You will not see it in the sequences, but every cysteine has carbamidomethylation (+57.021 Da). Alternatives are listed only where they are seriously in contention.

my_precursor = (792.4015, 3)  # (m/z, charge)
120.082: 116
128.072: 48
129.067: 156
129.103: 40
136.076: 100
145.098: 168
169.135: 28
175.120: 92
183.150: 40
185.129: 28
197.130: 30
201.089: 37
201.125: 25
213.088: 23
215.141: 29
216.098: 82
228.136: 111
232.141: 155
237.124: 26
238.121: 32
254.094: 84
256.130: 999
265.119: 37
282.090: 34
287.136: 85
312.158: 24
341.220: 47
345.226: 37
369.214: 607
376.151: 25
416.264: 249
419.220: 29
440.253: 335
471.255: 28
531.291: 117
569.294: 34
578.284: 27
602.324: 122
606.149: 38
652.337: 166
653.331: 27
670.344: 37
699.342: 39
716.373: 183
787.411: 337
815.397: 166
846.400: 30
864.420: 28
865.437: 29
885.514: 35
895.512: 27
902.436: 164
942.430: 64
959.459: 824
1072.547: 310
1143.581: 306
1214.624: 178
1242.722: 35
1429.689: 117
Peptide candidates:
1. (fo)-VQLAETYLSQAALGDANADAIGR, 90%
Mods: formylation on the N-terminus
Chemical formula: C101H163N29O37
Share of listed intensity explained: 83%
Backbone bonds with an ion: 19 of 22
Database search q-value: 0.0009
Precursor neutral mass: 2374.183 Da
Order not shown by the fragments: Y7-Q10
Ion assignments: 128.072 b1, 136.076 imm. Y, 175.120 y1, 185.129 int LA, 201.089 int AE, 201.125 int LS, 216.098 int SQ, 228.136 a2, 232.141 y2, 237.124 int TY-CO, 238.121 b2-H2O, 256.130 b2, 265.119 int TY, 287.136 int SQA, 341.220 a3, 345.226 y3, 369.214 b3, 416.264 y4, 440.253 b4, 531.291 y5, 569.294 b5, 602.324 y6, 652.337 b6-H2O, 670.344 b6, 699.342 y7-NH3, 716.373 y7, 787.411 y8, 815.397 b7-H2O, 902.436 y9, 942.430 y10-NH3, 959.459 y10, 1072.547 y11, 1143.581 y12, 1214.624 y13

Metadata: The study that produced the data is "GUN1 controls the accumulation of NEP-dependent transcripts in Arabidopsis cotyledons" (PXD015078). The sample analysed here came from Arabidopsis thaliana. Conditions of this sample: strain: Col-0; genotype: wild type; material: seedlings (cotyledons); treatment: none (no lincomycin); time: 6 days after sowing; extract: soluble protein fraction. Digest: trypsin. What were the spectra measured on? Q Exactive.